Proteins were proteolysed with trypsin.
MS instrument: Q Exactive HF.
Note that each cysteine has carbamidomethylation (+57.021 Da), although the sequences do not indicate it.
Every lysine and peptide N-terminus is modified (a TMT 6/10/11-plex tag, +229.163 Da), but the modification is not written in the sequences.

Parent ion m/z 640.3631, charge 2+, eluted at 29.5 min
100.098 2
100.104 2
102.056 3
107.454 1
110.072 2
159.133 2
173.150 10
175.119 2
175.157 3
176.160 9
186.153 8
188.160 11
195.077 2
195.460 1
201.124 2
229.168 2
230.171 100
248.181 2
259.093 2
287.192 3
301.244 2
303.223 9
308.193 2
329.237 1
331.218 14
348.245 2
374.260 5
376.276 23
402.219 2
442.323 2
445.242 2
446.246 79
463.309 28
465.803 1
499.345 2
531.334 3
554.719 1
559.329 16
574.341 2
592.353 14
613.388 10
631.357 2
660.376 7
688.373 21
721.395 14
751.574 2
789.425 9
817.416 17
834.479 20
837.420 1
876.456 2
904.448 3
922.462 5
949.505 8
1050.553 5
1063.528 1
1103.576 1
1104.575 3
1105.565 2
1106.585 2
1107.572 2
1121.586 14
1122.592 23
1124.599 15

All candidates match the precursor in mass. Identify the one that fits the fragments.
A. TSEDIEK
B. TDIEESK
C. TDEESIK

Selected: B, TDIEESK. Looking at matched b and y ions, we get 4 for A, 12 for B and 6 for C.

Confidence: firm, 99%
Marked peaks: 102.056 E immonium | 230.171 intact tag | 259.093 internal EE | 303.223 a1 | 331.218 b1 | 376.276 y1 | 446.246 b2 | 463.309 y2 | 531.334 a3 | 559.329 b3 | 574.341 y3-H2O | 592.353 y3 | 631.357 parent-H2O++ | 660.376 a4 | 688.373 b4 | 721.395 y4 | 789.425 a5 | 817.416 b5 | 834.479 y5 | 876.456 a6 | 904.448 b6 | 949.505 y6